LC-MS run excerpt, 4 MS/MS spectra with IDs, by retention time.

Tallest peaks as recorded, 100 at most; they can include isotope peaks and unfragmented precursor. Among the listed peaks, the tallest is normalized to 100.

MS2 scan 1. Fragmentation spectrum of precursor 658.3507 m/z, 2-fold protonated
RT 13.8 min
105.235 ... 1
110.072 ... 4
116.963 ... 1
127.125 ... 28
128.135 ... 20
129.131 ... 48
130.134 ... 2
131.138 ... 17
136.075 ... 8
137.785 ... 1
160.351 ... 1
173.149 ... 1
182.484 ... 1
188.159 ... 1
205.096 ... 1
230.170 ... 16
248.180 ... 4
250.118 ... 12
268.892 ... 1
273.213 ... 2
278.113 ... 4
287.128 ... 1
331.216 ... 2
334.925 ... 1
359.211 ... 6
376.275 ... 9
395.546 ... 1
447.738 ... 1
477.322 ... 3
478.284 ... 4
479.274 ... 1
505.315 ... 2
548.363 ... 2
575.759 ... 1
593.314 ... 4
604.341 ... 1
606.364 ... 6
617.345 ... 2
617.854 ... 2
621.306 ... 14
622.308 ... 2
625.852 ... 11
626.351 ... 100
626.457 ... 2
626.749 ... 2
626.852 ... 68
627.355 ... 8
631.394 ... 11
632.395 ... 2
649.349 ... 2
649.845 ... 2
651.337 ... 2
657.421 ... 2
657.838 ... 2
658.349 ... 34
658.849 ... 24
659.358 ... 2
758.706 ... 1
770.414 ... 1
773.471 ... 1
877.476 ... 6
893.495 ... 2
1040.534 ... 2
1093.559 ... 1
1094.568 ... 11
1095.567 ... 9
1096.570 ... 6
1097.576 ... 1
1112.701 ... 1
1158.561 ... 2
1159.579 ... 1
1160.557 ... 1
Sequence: [TMT6plex]-EFDM[Oxidation]ATK[TMT6plex]
Probability correct: 98%
Precursor mass error: -2.0 ppm
Matched intensity: 76%
Order not shown by the fragments: F2-D3
Identified fragments: tag reporter = 127.125; tag reporter = 128.135; tag reporter = 129.131; tag reporter = 130.134; tag reporter = 131.138; tag ion = 230.170; a1 = 331.216; b1 = 359.211; y1 = 376.275; y2 = 477.322; a2 = 478.284; y3 = 548.363; a3 = 593.314; b3 = 621.306; b3 isotope = 622.308; precursor-CH4SO++ = 626.351; precursor-CH4SO++ isotope = 626.852; precursor-CH4SO++ 2nd isotope = 627.355; y4-CH4SO = 631.394; y4-CH4SO isotope = 632.395; precursor-H2O++ = 649.349; precursor-H2O++ isotope = 649.845; precursor++ = 658.349; precursor++ isotope = 658.849; y6-CH4SO = 893.495

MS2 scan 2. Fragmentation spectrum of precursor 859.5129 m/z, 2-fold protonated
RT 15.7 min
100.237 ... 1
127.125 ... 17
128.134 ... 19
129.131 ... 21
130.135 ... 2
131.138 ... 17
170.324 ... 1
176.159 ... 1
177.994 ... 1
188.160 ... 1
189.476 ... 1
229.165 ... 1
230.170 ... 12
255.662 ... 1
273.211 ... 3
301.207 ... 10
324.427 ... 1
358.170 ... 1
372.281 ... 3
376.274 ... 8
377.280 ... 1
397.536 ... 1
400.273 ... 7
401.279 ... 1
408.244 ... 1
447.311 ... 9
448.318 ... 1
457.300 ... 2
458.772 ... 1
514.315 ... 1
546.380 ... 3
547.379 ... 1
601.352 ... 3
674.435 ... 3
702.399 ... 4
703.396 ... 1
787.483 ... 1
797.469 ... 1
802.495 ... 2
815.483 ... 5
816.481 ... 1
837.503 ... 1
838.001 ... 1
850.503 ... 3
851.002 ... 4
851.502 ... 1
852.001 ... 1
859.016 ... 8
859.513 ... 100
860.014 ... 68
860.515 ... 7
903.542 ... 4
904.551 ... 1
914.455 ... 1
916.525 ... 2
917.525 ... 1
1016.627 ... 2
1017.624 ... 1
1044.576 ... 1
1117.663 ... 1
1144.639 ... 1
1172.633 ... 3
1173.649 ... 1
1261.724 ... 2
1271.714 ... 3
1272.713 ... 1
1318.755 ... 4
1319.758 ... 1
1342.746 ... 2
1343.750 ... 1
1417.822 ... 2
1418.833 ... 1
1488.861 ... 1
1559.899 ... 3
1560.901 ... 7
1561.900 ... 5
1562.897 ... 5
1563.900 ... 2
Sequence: [TMT6plex]-AVGGSTITQQVAK[TMT6plex]
Probability correct: 99%
Precursor mass error: -1.6 ppm
Matched intensity: 90%
Order not shown by the fragments: none
Identified fragments: tag reporter = 127.125; tag reporter = 128.134; tag reporter = 129.131; tag reporter = 130.135; tag reporter = 131.138; tag ion = 230.170; a1 = 273.211; b1 = 301.207; int TQQ = 358.170; a2 = 372.281; y1 = 376.274; y1 isotope = 377.280; b2 = 400.273; b2 isotope = 401.279; y2 = 447.311; y2 isotope = 448.318; b3 = 457.300; b4 = 514.315; y3 = 546.380; y3 isotope = 547.379; b5 = 601.352; y4 = 674.435; b6 = 702.399; b6 isotope = 703.396; a7 = 787.483; b7-H2O = 797.469; y5 = 802.495; b7 = 815.483; b7 isotope = 816.481; precursor-H2O++ = 850.503; precursor-NH3++ = 851.002; precursor-NH3++ isotope = 851.502; precursor-NH3++ 2nd isotope = 852.001; precursor++ = 859.513; precursor++ isotope = 860.014; precursor++ 2nd isotope = 860.515; y6 = 903.542; y6 isotope = 904.551; b8 = 916.525; b8 isotope = 917.525; y7 = 1016.627; y7 isotope = 1017.624; b9 = 1044.576; y8 = 1117.663; b10 = 1172.633; y10 = 1261.724; b11 = 1271.714; b11 isotope = 1272.713; y11 = 1318.755; y11 isotope = 1319.758; b12 = 1342.746; b12 isotope = 1343.750; y12 = 1417.822; y12 isotope = 1418.833

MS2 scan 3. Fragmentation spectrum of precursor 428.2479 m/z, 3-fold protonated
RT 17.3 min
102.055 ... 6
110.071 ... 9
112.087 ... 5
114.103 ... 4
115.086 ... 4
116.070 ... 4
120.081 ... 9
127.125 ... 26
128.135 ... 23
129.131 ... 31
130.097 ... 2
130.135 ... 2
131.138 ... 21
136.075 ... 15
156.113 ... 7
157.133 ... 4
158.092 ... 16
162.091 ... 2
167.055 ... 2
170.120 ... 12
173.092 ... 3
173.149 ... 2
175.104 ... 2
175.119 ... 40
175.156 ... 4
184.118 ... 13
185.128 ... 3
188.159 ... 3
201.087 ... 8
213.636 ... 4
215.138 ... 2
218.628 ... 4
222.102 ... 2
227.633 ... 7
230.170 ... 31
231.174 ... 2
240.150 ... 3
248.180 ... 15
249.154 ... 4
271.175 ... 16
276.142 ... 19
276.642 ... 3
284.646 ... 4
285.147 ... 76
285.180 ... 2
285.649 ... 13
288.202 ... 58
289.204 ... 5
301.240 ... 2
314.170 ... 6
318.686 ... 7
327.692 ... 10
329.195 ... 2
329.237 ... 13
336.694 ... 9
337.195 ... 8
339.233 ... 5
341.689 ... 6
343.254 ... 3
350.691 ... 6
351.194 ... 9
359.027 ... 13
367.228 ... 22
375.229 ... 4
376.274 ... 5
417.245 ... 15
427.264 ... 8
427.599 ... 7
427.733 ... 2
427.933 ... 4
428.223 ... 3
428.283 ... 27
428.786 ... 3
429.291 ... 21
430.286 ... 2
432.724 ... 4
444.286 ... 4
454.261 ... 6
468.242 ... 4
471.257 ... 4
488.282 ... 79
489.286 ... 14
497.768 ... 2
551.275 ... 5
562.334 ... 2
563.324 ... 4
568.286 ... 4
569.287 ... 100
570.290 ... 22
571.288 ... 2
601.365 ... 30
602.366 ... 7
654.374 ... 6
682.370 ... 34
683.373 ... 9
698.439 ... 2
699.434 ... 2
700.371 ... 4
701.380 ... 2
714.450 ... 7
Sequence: [TMT6plex]-HSDLIAELR
Probability correct: 99%
Precursor mass error: -2.0 ppm
Matched intensity: 73%
Protein: Fructose-1,6-bisphosphatase (glpX, A0A5P6N8G1)
Order not shown by the fragments: none
Identified fragments: imm(E) = 102.055; imm(H) = 110.071; imm(R-NH3) = 112.087; tag reporter = 127.125; tag reporter = 128.135; tag reporter = 129.131; tag reporter = 130.135; tag reporter = 131.138; int IA-CO = 157.133; y1-NH3 = 158.092; int AE-CO = 173.092; y1 = 175.119; b1++ = 184.118; int IA = 185.128; int AE = 201.087; b2-H2O++ = 218.628; b2++ = 227.633; tag ion = 230.170; tag ion isotope = 231.174; y2-NH3 = 271.175; b3-H2O++ = 276.142; b3-H2O++ isotope = 276.642; b3++ = 285.147; b3++ isotope = 285.649; y2 = 288.202; y2 isotope = 289.204; int IAE = 314.170; a1 = 339.233; b4++ = 341.689; b1 = 367.228; y3 = 417.245; b2 = 454.261; y4-NH3 = 471.257; y4 = 488.282; y4 isotope = 489.286; b3-H2O = 551.275; b3 = 569.287; b3 isotope = 570.290; b3 2nd isotope = 571.288; y5 = 601.365; y5 isotope = 602.366; a4 = 654.374; b4 = 682.370; b4 isotope = 683.373; y6 = 714.450

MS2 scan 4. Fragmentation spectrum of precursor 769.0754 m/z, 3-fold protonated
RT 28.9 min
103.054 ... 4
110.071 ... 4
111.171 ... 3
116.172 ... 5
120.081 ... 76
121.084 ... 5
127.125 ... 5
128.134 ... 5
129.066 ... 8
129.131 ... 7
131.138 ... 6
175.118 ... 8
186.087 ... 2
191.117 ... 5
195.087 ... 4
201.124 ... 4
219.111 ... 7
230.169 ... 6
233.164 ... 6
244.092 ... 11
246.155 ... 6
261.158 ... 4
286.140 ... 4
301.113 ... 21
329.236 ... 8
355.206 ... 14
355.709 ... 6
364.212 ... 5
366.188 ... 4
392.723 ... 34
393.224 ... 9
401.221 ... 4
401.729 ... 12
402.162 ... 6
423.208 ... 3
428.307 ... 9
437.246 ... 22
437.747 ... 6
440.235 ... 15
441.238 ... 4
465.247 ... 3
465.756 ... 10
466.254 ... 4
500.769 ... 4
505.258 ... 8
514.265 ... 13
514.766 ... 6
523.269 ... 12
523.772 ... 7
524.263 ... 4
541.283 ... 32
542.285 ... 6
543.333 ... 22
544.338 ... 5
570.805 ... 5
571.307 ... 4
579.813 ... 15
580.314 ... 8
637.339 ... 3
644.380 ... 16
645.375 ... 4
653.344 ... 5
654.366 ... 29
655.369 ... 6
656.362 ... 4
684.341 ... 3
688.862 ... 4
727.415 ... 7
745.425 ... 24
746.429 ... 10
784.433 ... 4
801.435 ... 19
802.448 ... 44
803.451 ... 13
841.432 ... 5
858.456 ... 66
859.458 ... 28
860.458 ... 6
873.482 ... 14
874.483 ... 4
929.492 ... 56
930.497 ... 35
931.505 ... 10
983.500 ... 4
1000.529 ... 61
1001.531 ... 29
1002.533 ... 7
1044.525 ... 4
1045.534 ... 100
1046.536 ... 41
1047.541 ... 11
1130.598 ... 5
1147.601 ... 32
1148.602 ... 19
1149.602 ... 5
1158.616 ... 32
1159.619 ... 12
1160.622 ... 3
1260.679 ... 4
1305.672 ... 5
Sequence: [TMT6plex]-VVDTTGAGDLFAAGFLTGHAR
Probability correct: 99%
Precursor mass error: -0.9 ppm
Matched intensity: 81%
Order not shown by the fragments: G8-D9, G18-H19
Identified fragments: imm(H) = 110.071; imm(F) = 120.081; imm(F) isotope = 121.084; tag reporter = 127.125; tag reporter = 128.134; int GA = 129.066; tag reporter = 129.131; tag reporter = 131.138; y1 = 175.118; int GAG = 186.087; int FA-CO = 191.117; int GH = 195.087; int FA = 219.111; tag ion = 230.169; int LF-CO = 233.164; int AGD = 244.092; y2 = 246.155; int LF = 261.158; int GDL = 286.140; int GAGD = 301.113; b1 = 329.236; y3-NH3 = 366.188; y7++ = 401.221; y4-NH3 = 423.208; b2 = 428.307; y4 = 440.235; y4 isotope = 441.238; y9++ = 465.247; y10++ = 500.769; y5-H2O = 523.269; y5 = 541.283; y5 isotope = 542.285; b3 = 543.333; b3 isotope = 544.338; y6-NH3 = 637.339; b4 = 644.380; y6 = 654.366; y6 isotope = 655.369; b5-H2O = 727.415; b5 = 745.425; b5 isotope = 746.429; b6-H2O = 784.433; y7 = 801.435; b6 = 802.448; b6 isotope = 803.451; y8-NH3 = 841.432; y8 = 858.456; y8 isotope = 859.458; y8 2nd isotope = 860.458; b7 = 873.482; b7 isotope = 874.483; y9 = 929.492; y9 isotope = 930.497; y9 2nd isotope = 931.505; y10-NH3 = 983.500; y10 = 1000.529; y10 isotope = 1001.531; y10 2nd isotope = 1002.533; b9 = 1045.534; b9 isotope = 1046.536; b9 2nd isotope = 1047.541; y11 = 1147.601; y11 isotope = 1148.602; y11 2nd isotope = 1149.602; b10 = 1158.616; b10 isotope = 1159.619; b10 2nd isotope = 1160.622; y12 = 1260.679

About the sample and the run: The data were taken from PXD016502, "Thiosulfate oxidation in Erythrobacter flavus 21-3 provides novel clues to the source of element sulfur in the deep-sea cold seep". This one is from Qipengyuania flava. Conditions of this sample: strain: 21-3; genome: CP032228; material: cells; genotype: wild type; medium: 2216E marine broth in artificial seawater. The digestion used trypsin. The fragmentation method was HCD, and the measurements were made on Q Exactive Plus.